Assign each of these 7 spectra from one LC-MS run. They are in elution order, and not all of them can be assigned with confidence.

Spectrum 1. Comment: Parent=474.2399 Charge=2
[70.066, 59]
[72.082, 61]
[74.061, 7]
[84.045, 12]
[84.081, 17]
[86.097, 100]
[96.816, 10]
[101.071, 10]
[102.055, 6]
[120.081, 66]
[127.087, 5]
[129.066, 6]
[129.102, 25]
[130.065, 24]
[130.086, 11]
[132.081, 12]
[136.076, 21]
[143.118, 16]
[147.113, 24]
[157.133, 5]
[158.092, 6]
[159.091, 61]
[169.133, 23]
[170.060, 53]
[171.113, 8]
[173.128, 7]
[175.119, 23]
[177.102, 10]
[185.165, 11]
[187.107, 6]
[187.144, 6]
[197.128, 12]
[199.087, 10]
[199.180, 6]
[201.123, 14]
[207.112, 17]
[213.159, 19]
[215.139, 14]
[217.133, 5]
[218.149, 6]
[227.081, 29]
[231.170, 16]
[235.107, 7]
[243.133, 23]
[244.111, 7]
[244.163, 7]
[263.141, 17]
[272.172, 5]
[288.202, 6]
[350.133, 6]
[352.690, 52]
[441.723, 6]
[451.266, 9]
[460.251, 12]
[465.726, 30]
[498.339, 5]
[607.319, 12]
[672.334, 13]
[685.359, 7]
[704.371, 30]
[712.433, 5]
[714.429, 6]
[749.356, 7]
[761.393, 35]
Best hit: WGPFNQAK, probability 0.99
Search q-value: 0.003
Observed mass: 946.465 Da
Peptide ends: one end was not made by the enzyme
Residues the ladder does not order: N5-Q6
Interpreted peaks:
- y1 +K, 147.113
- y2 +A, 218.149
- y4 +NQ, 460.251
- y5 +F, 607.319
- y6 +P, 704.371
- y6 2+, 352.690
- y7 +G, 761.393
- b2 +WG, 244.111
- y1-H2O, 129.102
- y1-NH3, 130.086
- y2-NH3, 201.123
- p-NH3 2+, 465.726
- immonium P, 70.066
- immonium Q-NH3, 84.045
- immonium K-NH3, 84.081
- immonium Q, 101.071
- immonium F, 120.081
- immonium W, 159.091

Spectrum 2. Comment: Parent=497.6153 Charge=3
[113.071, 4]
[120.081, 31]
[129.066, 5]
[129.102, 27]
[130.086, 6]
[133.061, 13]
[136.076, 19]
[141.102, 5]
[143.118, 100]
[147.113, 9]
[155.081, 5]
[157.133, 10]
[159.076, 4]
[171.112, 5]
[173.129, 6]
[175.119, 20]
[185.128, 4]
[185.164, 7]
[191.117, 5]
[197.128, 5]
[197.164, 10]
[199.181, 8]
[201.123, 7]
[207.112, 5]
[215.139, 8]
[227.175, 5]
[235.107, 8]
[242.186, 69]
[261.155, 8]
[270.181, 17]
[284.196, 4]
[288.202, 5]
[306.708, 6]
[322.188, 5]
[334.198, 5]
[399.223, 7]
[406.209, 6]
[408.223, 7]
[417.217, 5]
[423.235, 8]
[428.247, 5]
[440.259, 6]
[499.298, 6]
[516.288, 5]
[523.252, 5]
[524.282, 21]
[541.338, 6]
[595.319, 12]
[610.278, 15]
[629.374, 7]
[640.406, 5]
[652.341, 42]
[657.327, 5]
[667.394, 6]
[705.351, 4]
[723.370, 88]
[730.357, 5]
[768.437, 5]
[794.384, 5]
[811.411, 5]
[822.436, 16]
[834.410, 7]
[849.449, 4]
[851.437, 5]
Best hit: (cam)-IKELVQAGATTFR, probability 0.55; alternatively IKE(cam)LVQAGATTFR, probability 0.10
The peaks do not settle the modification site.
Observed mass: 1489.824 Da
Interpreted peaks under the best match:
- y1 +R, 175.119
- y2 +F, 322.188
- y3 +T, 423.235
- y4 +T, 524.282
- y5 +A, 595.319
- y6 +G, 652.341
- y7 +A, 723.370
- y8 +Q, 851.437
- b1 +(cam)-I, 171.112
- b3 +KE, 428.247
- b4 +L, 541.338
- b5 +V, 640.406
- y3-NH3, 406.209
- y8-NH3, 834.410
- y8-H2O 2+, 417.217
- b2-H2O 2+, 141.102
- a1, 143.118
- int AG, 129.066
- immonium F, 120.081

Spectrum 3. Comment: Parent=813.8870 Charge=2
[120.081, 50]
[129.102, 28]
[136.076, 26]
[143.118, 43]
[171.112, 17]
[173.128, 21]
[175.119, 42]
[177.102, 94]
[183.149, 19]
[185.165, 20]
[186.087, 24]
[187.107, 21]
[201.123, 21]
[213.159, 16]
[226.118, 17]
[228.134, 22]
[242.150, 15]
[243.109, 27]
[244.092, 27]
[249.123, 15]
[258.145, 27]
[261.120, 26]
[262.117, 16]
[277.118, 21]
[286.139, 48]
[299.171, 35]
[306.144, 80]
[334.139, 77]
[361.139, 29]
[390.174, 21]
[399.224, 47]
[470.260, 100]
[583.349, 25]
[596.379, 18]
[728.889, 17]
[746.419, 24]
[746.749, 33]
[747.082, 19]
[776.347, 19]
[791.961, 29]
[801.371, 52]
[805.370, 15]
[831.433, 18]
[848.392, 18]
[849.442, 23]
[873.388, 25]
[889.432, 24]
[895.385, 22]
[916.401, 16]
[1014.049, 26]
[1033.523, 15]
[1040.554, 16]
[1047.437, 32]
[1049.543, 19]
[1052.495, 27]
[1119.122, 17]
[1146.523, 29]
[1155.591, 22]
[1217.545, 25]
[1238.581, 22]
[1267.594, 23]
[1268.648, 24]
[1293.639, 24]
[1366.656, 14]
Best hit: (cam)-FEFDTVDKLDVQN, probability 0.25; alternatively FE(cam)FDTVDKLDVQN, probability 0.10
The peaks do not settle the modification site.
Observed mass: 1625.759 Da
Interpreted peaks under the best match:
- y2 +QN, 261.120
- y7, 831.433
- y11, 1293.639
- b2 +(cam)-FE, 334.139
- b10, 1267.594
- b11 +V, 1366.656
- y2-H2O, 243.109
- y2-NH3, 244.092
- a1, 177.102
- a2, 306.144
- p-NH3 2+, 805.370
- immonium F, 120.081

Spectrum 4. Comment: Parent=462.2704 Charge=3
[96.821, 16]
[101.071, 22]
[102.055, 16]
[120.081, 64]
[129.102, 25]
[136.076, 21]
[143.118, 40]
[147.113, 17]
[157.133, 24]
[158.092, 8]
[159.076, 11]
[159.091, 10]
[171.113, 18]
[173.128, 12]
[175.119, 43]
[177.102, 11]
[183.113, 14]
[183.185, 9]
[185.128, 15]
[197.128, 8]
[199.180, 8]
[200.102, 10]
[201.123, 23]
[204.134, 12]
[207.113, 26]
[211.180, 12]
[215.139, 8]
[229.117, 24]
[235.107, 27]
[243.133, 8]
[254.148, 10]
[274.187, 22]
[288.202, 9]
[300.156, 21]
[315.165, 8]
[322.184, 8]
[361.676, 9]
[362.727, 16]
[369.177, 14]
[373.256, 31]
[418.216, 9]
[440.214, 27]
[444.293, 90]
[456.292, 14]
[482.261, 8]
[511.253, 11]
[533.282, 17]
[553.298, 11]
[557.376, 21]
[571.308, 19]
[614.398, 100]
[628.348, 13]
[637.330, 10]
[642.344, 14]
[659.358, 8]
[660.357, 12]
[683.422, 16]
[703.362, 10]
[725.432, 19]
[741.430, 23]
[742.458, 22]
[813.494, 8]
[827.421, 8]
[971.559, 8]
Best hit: LDALSAAQGLAVVR picked at isotope +1, probability 0.99
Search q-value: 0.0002
Observed mass: 1383.789 Da (M+1 peak)
Residues the ladder does not order: L1-D2, S5-A6
Interpreted peaks:
- y1 +R, 175.119
- y2 +V, 274.187
- y3 +V, 373.256
- y4 +A, 444.293
- y5 +L, 557.376
- y6 +G, 614.398
- y7 +Q, 742.458
- y8 +A, 813.494
- y10 +SA, 971.559
- b2 +LD, 229.117
- b3 +A, 300.156
- b6 +LSA, 571.308
- b7 +A, 642.344
- b9 +QG, 827.421
- y1-NH3, 158.092
- y7-NH3, 725.432
- b5-H2O, 482.261
- b6-H2O, 553.298
- a2, 201.123
- int GL-CO, 143.118
- int AL-CO, 157.133
- int SA, 159.076
- int GL, 171.113
- int AL, 185.128
- int AQ, 200.102
- immonium Q, 101.071

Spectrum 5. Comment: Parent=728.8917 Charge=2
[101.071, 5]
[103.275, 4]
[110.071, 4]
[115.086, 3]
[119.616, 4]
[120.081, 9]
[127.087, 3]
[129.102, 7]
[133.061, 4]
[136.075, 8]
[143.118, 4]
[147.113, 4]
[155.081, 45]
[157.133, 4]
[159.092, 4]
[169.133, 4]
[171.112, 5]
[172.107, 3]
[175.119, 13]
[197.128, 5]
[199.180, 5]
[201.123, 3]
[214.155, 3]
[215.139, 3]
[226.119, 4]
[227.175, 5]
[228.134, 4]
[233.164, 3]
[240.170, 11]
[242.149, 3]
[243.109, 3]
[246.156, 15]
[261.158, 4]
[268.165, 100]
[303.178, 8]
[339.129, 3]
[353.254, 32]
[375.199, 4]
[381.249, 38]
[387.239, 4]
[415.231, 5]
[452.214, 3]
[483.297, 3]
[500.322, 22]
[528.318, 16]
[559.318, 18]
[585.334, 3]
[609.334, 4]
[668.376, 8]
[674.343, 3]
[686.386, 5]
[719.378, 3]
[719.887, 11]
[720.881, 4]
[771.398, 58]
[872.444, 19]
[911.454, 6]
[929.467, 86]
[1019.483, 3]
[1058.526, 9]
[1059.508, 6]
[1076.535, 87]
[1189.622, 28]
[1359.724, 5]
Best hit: PGLLFGTPDAIEAR, probability 0.99
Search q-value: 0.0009
Observed mass: 1455.769 Da
Peptide ends: one end was not made by the enzyme
Residues the ladder does not order: A10-I11
Interpreted peaks:
- y1 +R, 175.119
- y2 +A, 246.156
- y3 +E, 375.199
- y5 +AI, 559.318
- y6 +D, 674.343
- y7 +P, 771.398
- y8 +T, 872.444
- y9 +G, 929.467
- y10 +F, 1076.535
- y11 +L, 1189.622
- y13 +GL, 1359.724
- b2 +PG, 155.081
- b3 +L, 268.165
- b4 +L, 381.249
- b5 +F, 528.318
- b6 +G, 585.334
- b7 +T, 686.386
- y9-H2O, 911.454
- y10-H2O, 1058.526
- y10-NH3, 1059.508
- b7-H2O, 668.376
- a2, 127.087
- a3, 240.170
- a4, 353.254
- a5, 500.322
- p-H2O 2+, 719.887
- int GL-CO, 143.118
- int GL, 171.112
- int LL-CO, 199.180
- int LL, 227.175
- int LF-CO, 233.164
- int LF, 261.158
- immonium F, 120.081

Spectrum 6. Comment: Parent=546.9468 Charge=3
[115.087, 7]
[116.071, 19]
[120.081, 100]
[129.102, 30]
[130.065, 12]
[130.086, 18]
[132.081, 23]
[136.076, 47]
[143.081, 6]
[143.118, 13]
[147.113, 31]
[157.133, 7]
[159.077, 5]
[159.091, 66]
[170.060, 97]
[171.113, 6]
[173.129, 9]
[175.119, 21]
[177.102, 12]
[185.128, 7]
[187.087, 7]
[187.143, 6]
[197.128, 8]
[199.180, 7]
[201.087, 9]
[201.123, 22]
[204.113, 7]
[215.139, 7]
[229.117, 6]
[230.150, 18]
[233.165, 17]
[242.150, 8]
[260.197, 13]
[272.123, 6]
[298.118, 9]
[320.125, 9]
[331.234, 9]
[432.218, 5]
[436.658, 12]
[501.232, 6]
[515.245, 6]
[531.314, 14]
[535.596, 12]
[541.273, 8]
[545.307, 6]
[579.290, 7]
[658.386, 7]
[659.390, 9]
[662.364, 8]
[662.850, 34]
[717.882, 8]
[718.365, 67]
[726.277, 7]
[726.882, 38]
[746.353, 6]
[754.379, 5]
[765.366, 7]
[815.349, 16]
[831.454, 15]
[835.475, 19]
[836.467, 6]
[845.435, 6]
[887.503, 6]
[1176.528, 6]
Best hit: WQN(deam)RFEFVAEAIK, probability 0.90
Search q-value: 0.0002
Observed mass: 1637.819 Da
Residues the ladder does not order: N3-V8, A9-E10
Interpreted peaks:
- y1 +K, 147.113
- y2 +I, 260.197
- y3 +A, 331.234
- y5 +AE, 531.314
- y11 2+, 662.850
- y12 2+ +Q, 726.882
- y1-H2O, 129.102
- y1-NH3, 130.086
- y12-NH3 2+, 718.365
- b2-NH3, 298.118
- p-NH3 3+, 541.273
- int AEA, 272.123
- immonium F, 120.081
- immonium W, 159.091

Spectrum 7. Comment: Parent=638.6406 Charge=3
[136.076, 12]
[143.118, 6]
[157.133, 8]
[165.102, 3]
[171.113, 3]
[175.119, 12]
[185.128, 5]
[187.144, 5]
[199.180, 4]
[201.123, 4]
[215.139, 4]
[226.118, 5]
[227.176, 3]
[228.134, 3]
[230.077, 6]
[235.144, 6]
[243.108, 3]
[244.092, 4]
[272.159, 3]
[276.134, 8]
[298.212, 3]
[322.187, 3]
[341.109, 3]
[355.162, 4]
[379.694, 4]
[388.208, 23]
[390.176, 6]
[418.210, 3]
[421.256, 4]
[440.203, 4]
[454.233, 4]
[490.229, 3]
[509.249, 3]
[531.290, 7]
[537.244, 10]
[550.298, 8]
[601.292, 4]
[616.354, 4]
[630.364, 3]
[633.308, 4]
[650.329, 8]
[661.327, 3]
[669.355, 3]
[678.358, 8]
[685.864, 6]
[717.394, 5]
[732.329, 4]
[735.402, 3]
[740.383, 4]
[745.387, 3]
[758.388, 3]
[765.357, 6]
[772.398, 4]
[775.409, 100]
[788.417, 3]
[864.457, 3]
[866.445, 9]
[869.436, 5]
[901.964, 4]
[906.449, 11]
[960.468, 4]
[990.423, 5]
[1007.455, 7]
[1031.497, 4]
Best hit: FQNFLDNQMPQEVFR picked at isotope +1, probability 0.99
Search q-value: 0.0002
Observed mass: 1912.900 Da (M+1 peak)
Residues the ladder does not order: F1-Q2, N7-Q8
Interpreted peaks:
- y1 +R, 175.119
- y2 +F, 322.187
- y3 +V, 421.256
- y4 +E, 550.298
- y5 +Q, 678.358
- y6 +P, 775.409
- y6 2+, 388.208
- y7 +M, 906.449
- b2 +FQ, 276.134
- b3 +N, 390.176
- b4 +F, 537.244
- b5 +L, 650.329
- b6 +D, 765.357
- b8 +NQ, 1007.455
- y5-NH3, 661.327
- y6-NH3, 758.388
- y6-NH3 2+, 379.694
- y8-NH3 2+, 509.249
- b5-NH3, 633.308
- b8-NH3, 990.423
- int PQ, 226.118
- int DN, 230.077
- int QN, 243.108
- int PQE, 355.162
- int PQEV, 454.233
- int NFLD, 490.229

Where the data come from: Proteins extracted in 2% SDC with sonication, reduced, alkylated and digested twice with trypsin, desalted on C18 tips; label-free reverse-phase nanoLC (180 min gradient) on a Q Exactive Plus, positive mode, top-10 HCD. Sample conditions: organism: Synechococcus; treatment: cyanophage infection. Proteolytic enzyme: trypsin. Dissociation method: HCD.